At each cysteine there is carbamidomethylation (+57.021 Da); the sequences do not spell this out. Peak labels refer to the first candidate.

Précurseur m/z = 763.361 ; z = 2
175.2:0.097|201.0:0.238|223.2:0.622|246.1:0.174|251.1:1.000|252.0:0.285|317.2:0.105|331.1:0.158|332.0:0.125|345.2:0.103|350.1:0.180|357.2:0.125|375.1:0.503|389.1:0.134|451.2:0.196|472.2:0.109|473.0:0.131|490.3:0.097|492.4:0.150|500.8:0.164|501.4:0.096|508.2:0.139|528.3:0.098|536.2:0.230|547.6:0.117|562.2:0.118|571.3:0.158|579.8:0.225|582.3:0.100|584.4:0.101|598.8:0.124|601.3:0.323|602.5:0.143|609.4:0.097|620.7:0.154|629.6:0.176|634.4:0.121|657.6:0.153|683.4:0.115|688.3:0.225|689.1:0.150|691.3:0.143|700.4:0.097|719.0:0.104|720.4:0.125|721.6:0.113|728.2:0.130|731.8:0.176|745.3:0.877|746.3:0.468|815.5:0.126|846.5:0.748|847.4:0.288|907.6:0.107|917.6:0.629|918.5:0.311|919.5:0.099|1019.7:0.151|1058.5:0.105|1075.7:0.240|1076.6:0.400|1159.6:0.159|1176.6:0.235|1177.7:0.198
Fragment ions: 175.2 = y1 +R, 246.1 = y2 +A, 375.1 = y3 +E, 601.3 = y5 +PE, 688.3 = y6 +S, 745.3 = y7 +G, 846.5 = y8 +T, 917.6 = y9 +A, 1075.7 = y11 +GT, 1176.6 = y12 +T, 251.1 = b2 +SY, 350.1 = b3 +V, 451.2 = b4 +T, 508.2 = b5 +G, 609.4 = b6 +T, 357.2 = y3-H2O, 490.3 = b5-H2O, 223.2 = a2, 602.5 = y5 13C, 746.3 = y7 13C, 847.4 = y8 13C, 918.5 = y9 13C, 1177.7 = y12 13C
Ranking:
1. SYVTGTATGSPEEAR - near certain, 99%
Formula: C63H100N18O26; Calculated mass: 1524.7056 Da; Share of listed intensity explained: 57%; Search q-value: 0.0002; Source protein: Outer membrane protein assembly factor BamA (bamA, A0A2N9ASX0)

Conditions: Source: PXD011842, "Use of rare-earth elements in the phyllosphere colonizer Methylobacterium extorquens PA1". In terms of species, the sample is from Methylorubrum extorquens PA1. Conditions of this sample: strain: PA1; material: bacterial cells. The protein sample was treated with trypsin for digestion. MS/MS on Orbitrap Fusion, fragmentation by HCD. Low-resolution MS/MS; allow 0.5 m/z on fragment masses.